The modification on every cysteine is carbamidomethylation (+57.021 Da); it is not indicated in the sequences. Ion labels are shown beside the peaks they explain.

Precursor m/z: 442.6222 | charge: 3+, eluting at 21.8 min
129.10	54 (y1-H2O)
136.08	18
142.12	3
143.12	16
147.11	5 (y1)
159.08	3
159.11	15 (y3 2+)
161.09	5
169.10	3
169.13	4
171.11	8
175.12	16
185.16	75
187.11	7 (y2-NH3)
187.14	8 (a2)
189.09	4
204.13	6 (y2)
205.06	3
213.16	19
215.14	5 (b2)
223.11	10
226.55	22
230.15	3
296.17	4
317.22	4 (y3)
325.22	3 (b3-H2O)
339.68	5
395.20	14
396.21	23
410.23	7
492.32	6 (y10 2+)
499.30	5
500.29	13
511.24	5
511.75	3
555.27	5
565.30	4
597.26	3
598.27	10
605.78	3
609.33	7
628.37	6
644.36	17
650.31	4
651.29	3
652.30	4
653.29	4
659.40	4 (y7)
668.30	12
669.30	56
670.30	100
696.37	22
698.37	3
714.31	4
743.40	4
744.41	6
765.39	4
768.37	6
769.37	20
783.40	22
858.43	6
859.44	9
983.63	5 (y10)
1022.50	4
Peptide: ITKPVKGATLIGK (highly likely, 90%)
Calculated monoisotopic mass: 1324.8442 Da; Matched intensity: 16%; Bond coverage: 6 of 12; Protein: Zn-dependent protease-like protein (Ferpe_1909, H9UEL5); Protein's organism: Fervidobacterium pennivorans

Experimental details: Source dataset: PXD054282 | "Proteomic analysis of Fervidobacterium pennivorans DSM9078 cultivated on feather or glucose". The sample material stems from Fervidobacterium pennivorans DSM 9078. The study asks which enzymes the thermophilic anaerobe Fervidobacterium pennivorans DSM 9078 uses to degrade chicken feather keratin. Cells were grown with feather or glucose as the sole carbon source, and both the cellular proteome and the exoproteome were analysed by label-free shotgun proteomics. Sample conditions: strain: DSM 9078; genome: CP003260. Enzymatic digestion was performed using trypsin. Spectra from Orbitrap Exploris 480.